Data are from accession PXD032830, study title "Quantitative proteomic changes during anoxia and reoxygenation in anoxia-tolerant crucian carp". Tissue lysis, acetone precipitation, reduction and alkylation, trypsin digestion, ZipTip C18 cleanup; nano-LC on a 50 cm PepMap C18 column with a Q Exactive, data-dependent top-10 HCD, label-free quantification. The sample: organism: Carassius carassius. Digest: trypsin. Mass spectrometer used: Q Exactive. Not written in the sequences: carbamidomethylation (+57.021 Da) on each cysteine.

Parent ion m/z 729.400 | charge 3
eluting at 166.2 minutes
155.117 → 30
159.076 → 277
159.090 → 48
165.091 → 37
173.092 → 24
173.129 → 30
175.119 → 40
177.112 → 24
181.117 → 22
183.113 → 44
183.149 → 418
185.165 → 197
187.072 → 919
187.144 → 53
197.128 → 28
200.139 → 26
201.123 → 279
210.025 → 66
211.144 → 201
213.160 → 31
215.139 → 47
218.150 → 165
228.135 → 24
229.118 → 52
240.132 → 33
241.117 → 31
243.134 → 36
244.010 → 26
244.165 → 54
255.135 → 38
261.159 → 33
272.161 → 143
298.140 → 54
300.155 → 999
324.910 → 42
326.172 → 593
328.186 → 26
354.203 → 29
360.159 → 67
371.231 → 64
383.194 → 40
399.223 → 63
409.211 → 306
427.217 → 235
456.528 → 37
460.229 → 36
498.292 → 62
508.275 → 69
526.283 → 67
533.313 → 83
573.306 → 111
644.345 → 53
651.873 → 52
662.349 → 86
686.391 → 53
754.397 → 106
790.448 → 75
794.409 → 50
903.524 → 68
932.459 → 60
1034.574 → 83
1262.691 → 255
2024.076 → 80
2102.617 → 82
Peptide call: GELVPLDTVLDMIKEAMIAK
Certainty: 85%
Runners-up: GELVPLDTVLDMLKEAMIAK [10%]
PTMs: none | Chemical formula: C97H168N22O30S2 | Backbone bonds with an ion: 10 of 19 | Neutral mass: 2185.178 Da
Identified fragments (first sequence): 218.15 [y_2], 533.31 [y_5], 662.35 [y_6], 790.45 [y_7], 903.52 [y_8], 1034.57 [y_9], 1262.69 [y_11], 187.07 [b_2], 300.16 [b_3], 399.22 [b_4], 200.14 [y_2-18], 201.12 [y_2-17], 644.35 [y_6-18], 159.08 [a_2], 272.16 [a_3], 371.23 [a_4], 183.15 [internal-PL-28], 185.17 [internal-LV-28], 197.13 [internal-VP], 211.14 [internal-PL], 213.16 [internal-LV], 215.14 [internal-EL-28], 229.12 [internal-LD], 243.13 [internal-EL], 326.17 [internal-PLD], 328.19 [internal-VLD], 360.16 [internal-LDM], 427.22 [internal-PLDT], 526.28 [internal-PLDTV]